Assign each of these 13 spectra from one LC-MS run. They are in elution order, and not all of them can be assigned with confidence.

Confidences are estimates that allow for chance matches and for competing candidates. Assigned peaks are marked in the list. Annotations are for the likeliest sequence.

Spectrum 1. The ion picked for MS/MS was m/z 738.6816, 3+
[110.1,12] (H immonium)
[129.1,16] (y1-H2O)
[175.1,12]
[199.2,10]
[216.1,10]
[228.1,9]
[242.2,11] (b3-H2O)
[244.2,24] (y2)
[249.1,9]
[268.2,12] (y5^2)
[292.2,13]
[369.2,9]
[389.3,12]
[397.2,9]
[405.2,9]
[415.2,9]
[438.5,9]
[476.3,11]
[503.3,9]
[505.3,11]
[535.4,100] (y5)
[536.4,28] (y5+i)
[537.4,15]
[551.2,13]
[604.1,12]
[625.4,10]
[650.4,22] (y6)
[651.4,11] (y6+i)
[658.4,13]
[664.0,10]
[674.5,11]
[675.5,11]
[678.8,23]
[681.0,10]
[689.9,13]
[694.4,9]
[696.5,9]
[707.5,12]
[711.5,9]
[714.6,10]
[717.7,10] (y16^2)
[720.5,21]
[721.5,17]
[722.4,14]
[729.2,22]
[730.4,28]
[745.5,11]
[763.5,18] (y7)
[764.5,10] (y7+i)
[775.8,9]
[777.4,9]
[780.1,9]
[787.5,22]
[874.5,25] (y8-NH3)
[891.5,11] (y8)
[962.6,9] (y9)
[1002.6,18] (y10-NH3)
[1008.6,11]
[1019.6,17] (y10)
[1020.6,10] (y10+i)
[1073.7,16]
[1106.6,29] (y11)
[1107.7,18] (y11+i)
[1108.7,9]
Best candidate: SATM[Oxidation]SQSAGGGGVSGAQLDPGHPK at M+1
Confidence: strong, 90%
Intensity explained: 43%
Backbone bonds with an ion: 9 of 23
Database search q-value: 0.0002
Observed mass: 2213.023 Da (M+1 peak)
Order not shown by the fragments: S1-A8, G9-V13, P20-H22, P23-K24

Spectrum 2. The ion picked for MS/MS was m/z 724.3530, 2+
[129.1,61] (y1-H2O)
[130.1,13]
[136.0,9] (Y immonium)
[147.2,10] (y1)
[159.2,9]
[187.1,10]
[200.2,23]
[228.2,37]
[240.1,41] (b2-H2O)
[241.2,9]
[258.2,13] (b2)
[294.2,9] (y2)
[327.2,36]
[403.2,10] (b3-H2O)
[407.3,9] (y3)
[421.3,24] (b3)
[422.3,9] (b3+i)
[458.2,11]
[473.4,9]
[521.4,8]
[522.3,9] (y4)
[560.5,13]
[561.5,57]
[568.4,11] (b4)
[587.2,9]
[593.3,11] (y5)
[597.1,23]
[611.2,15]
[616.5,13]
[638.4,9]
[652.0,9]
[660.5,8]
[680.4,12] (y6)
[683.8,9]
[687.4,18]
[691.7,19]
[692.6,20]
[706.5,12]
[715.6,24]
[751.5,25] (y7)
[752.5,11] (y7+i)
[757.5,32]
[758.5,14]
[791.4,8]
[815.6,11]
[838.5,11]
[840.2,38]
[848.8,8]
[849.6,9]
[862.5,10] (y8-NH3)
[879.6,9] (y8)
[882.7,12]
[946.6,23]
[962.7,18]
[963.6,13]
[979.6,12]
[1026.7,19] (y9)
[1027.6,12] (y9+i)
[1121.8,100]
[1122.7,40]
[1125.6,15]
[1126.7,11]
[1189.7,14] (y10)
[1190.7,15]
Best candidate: EKYFQASADLM[Oxidation]K at M+1
Confidence: strong, 95%
Intensity explained: 29%
Backbone bonds with an ion: 10 of 11
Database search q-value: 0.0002
Observed mass: 1446.691 Da (M+1 peak)
Order not shown by the fragments: E1-K2

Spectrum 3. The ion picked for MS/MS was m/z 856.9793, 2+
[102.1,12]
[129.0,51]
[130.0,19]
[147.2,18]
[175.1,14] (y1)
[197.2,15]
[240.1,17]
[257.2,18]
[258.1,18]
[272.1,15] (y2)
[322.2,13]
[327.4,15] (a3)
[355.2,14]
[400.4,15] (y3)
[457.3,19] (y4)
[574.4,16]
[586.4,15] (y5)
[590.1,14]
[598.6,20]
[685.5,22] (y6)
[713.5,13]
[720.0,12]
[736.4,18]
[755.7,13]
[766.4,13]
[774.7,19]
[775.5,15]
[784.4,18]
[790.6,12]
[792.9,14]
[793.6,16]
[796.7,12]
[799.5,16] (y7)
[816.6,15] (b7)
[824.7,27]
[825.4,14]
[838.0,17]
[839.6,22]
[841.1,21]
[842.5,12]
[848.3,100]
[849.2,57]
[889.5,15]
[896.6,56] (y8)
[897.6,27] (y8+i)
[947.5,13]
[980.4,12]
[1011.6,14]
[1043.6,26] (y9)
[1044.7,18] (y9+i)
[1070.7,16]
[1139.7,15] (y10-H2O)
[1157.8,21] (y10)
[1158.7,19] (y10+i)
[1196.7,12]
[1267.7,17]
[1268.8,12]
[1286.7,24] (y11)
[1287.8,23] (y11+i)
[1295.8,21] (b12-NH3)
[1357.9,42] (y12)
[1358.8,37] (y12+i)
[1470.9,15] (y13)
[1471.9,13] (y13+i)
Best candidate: KIIAENFPNVEGKPR at M+1
Confidence: very strong, 98%
Intensity explained: 39%
Backbone bonds with an ion: 13 of 14
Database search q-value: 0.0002
Observed mass: 1711.944 Da (M+1 peak)
Order not shown by the fragments: K1-I2

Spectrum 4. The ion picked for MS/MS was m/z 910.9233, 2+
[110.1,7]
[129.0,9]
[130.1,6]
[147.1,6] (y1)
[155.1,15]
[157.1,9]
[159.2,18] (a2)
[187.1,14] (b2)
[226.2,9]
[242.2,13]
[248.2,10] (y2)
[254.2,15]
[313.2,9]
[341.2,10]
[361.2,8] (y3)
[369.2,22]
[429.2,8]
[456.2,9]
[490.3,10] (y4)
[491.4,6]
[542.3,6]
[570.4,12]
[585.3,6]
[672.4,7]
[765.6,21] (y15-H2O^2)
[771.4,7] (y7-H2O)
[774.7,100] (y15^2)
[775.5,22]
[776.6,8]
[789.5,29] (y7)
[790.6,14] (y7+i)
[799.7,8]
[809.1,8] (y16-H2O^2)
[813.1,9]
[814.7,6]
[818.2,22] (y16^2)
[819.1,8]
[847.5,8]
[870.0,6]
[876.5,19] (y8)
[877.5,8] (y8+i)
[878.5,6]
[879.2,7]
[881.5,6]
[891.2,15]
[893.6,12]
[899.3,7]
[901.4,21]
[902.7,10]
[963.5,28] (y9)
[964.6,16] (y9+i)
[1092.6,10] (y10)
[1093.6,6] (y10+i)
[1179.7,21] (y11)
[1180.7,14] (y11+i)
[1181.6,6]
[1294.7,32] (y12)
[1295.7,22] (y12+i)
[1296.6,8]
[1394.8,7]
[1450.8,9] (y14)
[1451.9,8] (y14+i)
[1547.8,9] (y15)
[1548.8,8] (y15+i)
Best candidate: SVSPGVN[Deamidated]SESSPSDELTK
Confidence: strong, 90%
Intensity explained: 57%
Backbone bonds with an ion: 13 of 17
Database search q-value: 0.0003
Observed mass: 1819.832 Da
Order not shown by the fragments: S1-V2, G5-V6, P12-D14

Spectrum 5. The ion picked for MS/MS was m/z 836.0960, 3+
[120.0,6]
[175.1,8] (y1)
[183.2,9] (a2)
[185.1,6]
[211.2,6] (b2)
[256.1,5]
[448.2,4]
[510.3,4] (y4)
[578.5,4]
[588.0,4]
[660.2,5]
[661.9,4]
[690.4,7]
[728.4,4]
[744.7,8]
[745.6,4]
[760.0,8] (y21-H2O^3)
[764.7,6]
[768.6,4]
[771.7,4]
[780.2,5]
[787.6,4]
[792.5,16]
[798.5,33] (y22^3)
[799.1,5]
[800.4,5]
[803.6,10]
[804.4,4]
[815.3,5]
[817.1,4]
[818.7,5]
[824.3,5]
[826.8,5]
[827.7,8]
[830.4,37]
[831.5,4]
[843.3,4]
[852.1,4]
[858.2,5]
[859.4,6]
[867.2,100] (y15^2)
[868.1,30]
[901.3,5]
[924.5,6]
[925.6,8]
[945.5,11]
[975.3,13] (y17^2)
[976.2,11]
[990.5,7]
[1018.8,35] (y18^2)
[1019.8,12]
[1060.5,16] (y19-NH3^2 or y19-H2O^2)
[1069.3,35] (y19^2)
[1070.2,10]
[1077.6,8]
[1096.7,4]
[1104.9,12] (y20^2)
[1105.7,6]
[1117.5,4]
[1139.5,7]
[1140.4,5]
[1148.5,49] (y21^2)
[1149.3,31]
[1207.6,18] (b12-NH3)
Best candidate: LPSATSTDPQLLSQAAEREPTHR at M+1
Confidence: strong, 90%
Intensity explained: 48%
Backbone bonds with an ion: 9 of 22
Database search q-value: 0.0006
Observed mass: 2505.266 Da (M+1 peak)
Order not shown by the fragments: T7-D8, P9-E19, P20-H22

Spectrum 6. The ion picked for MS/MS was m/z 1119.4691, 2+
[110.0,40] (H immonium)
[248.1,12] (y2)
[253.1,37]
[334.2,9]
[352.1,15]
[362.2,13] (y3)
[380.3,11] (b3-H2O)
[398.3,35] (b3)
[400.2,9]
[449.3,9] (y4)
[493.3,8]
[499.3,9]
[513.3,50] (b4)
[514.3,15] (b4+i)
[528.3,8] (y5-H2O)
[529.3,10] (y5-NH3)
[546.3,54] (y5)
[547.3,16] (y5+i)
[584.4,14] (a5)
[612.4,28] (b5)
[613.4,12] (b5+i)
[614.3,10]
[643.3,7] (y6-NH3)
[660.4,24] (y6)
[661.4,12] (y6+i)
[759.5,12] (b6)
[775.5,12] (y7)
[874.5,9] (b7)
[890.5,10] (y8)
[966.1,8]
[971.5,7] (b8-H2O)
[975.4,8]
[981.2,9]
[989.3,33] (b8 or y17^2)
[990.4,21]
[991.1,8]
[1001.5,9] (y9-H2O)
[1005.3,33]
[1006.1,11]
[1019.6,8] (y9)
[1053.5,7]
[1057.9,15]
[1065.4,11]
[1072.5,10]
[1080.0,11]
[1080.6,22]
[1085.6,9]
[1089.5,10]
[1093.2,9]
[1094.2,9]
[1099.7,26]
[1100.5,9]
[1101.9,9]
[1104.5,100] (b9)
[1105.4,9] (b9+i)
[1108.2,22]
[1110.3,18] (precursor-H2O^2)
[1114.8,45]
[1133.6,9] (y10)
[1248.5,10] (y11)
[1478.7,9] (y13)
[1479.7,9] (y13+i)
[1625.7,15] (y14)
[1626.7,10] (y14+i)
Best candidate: FLHDVFDDDNEDDNPSNTK at M+1
Confidence: very strong, 99%
Intensity explained: 61%
Backbone bonds with an ion: 15 of 18
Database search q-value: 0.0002
Observed mass: 2236.924 Da (M+1 peak)
Order not shown by the fragments: F1-H3, T18-K19

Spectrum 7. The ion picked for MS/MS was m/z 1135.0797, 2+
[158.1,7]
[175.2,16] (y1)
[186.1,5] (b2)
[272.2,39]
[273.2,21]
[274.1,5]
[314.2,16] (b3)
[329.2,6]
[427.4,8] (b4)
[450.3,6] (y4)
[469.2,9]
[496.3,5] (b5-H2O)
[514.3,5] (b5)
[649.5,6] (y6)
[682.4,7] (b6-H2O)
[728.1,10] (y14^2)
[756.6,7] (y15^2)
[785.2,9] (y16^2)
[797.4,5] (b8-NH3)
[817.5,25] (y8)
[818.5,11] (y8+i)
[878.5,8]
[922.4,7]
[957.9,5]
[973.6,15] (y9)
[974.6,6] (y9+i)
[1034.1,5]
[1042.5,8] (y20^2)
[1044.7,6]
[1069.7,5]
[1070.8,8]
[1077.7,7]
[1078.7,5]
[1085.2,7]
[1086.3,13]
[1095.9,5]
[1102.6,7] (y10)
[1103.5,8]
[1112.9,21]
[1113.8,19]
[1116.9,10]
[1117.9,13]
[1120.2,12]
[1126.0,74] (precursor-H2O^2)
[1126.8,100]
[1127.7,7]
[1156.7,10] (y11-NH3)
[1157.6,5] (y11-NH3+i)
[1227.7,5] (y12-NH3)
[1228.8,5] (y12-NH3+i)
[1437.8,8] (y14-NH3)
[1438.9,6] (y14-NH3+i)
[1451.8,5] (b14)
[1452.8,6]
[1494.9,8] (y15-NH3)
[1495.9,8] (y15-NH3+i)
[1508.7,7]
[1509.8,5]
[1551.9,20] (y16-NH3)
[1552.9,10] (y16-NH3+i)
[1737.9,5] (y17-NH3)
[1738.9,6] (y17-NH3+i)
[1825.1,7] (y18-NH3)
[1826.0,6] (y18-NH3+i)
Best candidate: NAQLSWGGPLAAERPAAQTSSR at M+1
Confidence: very strong, 99%
Intensity explained: 49%
Backbone bonds with an ion: 13 of 21
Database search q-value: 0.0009
Observed mass: 2268.145 Da (M+1 peak)
Order not shown by the fragments: N1-A2, P9-A12, P15-A16, A17-Q18, T19-S21

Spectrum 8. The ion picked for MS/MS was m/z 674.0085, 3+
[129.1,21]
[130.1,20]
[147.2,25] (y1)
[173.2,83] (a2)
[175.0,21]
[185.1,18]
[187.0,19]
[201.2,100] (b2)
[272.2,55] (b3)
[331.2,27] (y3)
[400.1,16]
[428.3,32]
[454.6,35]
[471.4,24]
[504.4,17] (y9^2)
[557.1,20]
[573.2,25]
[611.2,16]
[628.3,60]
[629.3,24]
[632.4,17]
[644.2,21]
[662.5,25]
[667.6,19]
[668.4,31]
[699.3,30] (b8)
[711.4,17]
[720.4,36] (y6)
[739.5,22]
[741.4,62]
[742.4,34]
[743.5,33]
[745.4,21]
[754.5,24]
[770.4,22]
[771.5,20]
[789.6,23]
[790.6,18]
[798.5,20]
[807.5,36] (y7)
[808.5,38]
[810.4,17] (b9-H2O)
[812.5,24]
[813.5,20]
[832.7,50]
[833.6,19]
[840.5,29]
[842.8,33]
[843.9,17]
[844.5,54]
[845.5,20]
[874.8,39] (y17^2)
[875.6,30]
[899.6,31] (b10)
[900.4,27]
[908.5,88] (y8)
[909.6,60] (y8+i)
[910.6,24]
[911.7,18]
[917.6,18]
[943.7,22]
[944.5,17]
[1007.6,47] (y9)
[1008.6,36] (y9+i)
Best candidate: SLAPGGTDEAIVTSM[Oxidation]NQALK at M+1
Confidence: very strong, 99%
Intensity explained: 37%
Backbone bonds with an ion: 10 of 19
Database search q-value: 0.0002
Observed mass: 2019.004 Da (M+1 peak)
Order not shown by the fragments: S1-L2, P4-D8, E9-A10, M15-Q17, A18-L19

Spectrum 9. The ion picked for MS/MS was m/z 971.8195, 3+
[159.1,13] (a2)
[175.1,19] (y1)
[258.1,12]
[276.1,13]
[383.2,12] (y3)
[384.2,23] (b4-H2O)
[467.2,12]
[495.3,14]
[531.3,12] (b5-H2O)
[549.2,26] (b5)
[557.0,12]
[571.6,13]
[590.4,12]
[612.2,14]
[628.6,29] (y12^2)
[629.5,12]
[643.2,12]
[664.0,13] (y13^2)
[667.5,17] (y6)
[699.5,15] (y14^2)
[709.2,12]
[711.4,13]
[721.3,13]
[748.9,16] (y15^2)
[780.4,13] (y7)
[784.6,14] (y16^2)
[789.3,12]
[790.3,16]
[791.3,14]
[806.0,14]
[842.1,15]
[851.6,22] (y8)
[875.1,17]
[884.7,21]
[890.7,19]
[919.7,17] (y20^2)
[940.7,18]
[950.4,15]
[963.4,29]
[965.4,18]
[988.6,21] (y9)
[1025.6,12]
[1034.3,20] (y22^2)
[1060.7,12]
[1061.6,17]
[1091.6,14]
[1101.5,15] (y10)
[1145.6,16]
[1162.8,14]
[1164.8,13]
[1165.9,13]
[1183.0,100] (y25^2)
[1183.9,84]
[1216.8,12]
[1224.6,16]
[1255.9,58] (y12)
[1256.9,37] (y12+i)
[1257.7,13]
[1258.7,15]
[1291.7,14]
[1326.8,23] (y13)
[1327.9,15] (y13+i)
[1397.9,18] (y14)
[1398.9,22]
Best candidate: DASQM[Oxidation]PEAQTAGAAAVAAPGLHALQGVAHR at M+1
Confidence: strong, 95%
Intensity explained: 46%
Backbone bonds with an ion: 15 of 29
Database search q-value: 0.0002
Observed mass: 2912.437 Da (M+1 peak)
Order not shown by the fragments: D1-M5, P6-A8, Q9-T10, A11-A14, P19-G20, Q25-V27, A28-H29

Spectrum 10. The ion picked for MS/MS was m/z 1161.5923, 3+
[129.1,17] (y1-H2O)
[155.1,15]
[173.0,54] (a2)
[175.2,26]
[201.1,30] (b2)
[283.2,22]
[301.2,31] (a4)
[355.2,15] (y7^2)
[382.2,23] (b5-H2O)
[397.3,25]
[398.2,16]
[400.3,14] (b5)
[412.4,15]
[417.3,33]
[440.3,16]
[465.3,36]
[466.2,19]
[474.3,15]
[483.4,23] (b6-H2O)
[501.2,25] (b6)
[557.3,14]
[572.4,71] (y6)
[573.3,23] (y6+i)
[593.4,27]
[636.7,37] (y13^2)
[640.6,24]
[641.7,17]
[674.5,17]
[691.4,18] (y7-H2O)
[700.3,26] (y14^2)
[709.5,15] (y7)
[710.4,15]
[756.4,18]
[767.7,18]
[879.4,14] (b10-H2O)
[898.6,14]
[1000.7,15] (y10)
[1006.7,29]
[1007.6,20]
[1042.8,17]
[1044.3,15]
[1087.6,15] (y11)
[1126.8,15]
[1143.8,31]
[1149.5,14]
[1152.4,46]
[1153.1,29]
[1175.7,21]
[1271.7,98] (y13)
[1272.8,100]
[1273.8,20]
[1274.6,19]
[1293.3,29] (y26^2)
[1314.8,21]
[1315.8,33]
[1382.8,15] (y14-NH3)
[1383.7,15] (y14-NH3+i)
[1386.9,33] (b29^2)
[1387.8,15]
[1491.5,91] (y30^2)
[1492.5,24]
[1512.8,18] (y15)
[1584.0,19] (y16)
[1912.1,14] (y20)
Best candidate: TVAGATPGIEPVYNTVN[Deamidated]GGVALQPSSGYAHPAVSAK at M+1
Confidence: moderate, 80%
Close rivals: TVAGATPGIEPVYN[Deamidated]TVNGGVALQPSSGYAHPAVSAK at M+1 (very weak, 5%)
Observed mass: 3481.755 Da (M+1 peak)

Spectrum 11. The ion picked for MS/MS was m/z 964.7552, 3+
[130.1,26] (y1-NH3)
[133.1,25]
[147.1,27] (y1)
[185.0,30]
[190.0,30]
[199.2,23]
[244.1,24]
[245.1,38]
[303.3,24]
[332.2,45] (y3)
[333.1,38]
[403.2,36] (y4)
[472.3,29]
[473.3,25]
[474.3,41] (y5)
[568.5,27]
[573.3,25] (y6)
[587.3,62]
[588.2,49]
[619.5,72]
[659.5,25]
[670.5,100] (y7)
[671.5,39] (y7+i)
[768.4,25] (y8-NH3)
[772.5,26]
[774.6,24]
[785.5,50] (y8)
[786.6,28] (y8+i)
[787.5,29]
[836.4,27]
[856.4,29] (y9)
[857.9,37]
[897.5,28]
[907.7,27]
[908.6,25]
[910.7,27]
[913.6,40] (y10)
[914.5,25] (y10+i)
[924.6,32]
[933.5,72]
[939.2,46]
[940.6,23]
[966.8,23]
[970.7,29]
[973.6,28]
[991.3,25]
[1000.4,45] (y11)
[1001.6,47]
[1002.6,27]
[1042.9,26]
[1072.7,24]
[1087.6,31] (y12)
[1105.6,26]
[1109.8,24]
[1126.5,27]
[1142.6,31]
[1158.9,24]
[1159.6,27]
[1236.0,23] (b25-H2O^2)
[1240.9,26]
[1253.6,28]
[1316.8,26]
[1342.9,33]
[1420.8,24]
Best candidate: DGC[Carbamidomethyl]PSSAEDSVLDEIDNSSGADPVAANAK at M+1
Confidence: very strong, 98%
Intensity explained: 30%
Backbone bonds with an ion: 11 of 28
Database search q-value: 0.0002
Observed mass: 2891.244 Da (M+1 peak)
Order not shown by the fragments: D1-N17, N27-A28

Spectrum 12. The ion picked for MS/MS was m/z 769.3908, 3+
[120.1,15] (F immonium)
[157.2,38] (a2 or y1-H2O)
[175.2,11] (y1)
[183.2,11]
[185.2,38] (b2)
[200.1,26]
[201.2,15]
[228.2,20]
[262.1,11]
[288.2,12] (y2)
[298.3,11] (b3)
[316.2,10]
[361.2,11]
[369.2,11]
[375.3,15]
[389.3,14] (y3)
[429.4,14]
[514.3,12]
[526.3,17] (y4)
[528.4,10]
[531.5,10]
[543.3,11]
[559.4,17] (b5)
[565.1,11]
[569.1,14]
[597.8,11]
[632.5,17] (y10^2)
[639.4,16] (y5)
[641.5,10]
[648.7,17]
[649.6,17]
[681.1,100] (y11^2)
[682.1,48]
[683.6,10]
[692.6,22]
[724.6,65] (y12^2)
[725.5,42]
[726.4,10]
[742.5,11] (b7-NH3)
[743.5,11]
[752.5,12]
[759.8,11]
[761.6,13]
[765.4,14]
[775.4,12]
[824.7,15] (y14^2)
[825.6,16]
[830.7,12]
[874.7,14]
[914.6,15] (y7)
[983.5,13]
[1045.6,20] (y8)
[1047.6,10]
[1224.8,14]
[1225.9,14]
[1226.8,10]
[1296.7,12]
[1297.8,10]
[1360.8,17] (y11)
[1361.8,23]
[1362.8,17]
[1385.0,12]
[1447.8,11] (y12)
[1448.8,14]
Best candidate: AILNFVTVSPAM[Oxidation]MC[Carbamidomethyl]DLHTLR at M+1
Confidence: moderate, 75%
Close rivals: AILNFVTVSPAMM[Oxidation]C[Carbamidomethyl]DLHTLR at M+1 (very weak, 25%)
The peaks do not settle the modification site.
Observed mass: 2305.151 Da (M+1 peak)

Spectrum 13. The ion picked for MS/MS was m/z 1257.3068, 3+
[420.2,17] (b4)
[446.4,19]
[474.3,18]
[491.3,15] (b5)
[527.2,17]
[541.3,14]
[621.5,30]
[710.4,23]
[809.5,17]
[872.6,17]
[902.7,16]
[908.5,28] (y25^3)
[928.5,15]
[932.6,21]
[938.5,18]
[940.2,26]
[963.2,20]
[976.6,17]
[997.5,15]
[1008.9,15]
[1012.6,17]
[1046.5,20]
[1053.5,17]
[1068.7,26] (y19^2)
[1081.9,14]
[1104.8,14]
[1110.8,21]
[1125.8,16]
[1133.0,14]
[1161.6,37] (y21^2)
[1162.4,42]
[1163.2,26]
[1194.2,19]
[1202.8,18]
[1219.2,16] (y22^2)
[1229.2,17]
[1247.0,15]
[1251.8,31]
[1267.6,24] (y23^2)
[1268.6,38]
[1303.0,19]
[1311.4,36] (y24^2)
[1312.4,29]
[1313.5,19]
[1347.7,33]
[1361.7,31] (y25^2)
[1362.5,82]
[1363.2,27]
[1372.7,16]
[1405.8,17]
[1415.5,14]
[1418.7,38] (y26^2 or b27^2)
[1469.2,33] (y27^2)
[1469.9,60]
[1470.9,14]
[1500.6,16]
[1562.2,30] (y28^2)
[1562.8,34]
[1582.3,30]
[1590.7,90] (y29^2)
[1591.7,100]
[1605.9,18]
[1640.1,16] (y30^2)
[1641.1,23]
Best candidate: ASFNAVGWTLTSPDSVVSAPRPWPLPTSSTLQQDR at M+1
Confidence: strong, 90%
Intensity explained: 27%
Backbone bonds with an ion: 11 of 34
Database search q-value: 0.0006
Observed mass: 3768.899 Da (M+1 peak)
Order not shown by the fragments: A1-N4, T9-L10, S15-V16, V17-R35

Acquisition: The sample was taken from Toxoplasma gondii. enzyme=trypsin. MS used: Orbitrap Eclipse. Fragment masses are of low resolution, good to about 0.5 m/z.